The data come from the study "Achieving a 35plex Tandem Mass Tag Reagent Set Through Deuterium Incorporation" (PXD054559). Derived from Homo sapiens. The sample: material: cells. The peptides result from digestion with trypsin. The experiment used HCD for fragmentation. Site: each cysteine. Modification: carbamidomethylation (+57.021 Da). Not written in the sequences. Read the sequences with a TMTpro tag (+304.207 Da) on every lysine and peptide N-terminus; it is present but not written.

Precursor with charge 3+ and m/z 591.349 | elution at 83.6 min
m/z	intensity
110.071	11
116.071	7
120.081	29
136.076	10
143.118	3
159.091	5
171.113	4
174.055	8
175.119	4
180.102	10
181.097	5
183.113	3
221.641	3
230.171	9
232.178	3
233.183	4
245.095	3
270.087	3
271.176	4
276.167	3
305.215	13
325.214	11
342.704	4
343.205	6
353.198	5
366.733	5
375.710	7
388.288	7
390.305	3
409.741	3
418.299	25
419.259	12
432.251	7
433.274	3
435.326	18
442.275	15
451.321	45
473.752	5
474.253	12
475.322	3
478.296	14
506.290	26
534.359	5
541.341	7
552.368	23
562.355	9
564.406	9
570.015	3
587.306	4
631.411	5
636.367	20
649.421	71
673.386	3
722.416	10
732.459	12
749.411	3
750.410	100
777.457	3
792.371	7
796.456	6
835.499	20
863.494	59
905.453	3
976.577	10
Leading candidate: LW[Dioxidation]NLLM[Oxidation]PTK
Probability correct: 90%
Mods: dioxidation on W2 and oxidation on M6; Cleavages seen: 8 of 8; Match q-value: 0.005; Source protein: ELMO domain-containing protein 2 (ELMOD2, Q8IZ81); Organism: Homo sapiens; Observed mass: 1771.025 Da
Marked peaks: 750.410 [b3], 649.421 [y3], 863.494 [b4], 451.321 [y1], 418.299 [b1], 552.368 [y2], 636.367 [b2], 835.499 [a4], 305.215 [cleaved tag], 732.459 [y4-CH4SO], 325.214 [y3^2+], 976.577 [b5], 722.416 [a3], 796.456 [y4], 534.359 [y2-H2O], 631.411 [y3-H2O], 159.091 [immonium W], 390.305 [a1], 245.095 [internal-M[Oxidation]P], 570.015 [p-CH4SO^3+]